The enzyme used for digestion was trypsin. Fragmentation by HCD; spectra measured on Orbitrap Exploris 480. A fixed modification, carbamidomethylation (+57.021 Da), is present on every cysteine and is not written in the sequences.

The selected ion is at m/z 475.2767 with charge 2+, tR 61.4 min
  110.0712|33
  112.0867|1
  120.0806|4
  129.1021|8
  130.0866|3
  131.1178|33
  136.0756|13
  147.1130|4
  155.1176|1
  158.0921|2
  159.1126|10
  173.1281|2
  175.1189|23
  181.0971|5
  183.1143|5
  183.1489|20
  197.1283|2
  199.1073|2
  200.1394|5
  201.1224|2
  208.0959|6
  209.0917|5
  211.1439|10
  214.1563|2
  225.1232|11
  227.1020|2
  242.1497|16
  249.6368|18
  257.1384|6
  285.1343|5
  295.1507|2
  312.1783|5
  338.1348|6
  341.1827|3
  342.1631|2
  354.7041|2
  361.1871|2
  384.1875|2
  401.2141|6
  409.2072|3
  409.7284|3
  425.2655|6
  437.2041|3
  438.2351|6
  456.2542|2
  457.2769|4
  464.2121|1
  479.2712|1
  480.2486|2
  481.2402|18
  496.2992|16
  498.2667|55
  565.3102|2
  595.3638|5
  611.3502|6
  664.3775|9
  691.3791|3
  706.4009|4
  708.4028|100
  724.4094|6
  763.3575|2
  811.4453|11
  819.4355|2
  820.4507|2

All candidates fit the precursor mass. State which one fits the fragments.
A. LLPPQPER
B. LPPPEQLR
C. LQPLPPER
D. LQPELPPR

Answer: C
Matched b and y fragment ions: 2 for A, 2 for B, 8 for C and 5 for D.

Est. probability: 99%
Assigned peaks:
  708.4028 y6
  498.2667 y4
  175.1189 y1
  183.1489 internal-PL-CO
  481.2402 y4-NH3
  249.6368 y4++
  242.1497 b2
  225.1232 b2-NH3
  211.1439 internal-PL
  401.2141 y3
  611.3502 y5
  209.0917 internal-PE-H2O
  691.3791 y6-NH3
  409.7284 y7-H2O++
  819.4355 y7-NH3
  384.1875 y3-NH3
  214.1563 a2
  158.0921 y1-NH3
  227.1020 internal-PE
  199.1073 internal-PE-CO
  354.7041 y6++
  112.0867 imm. R-NH3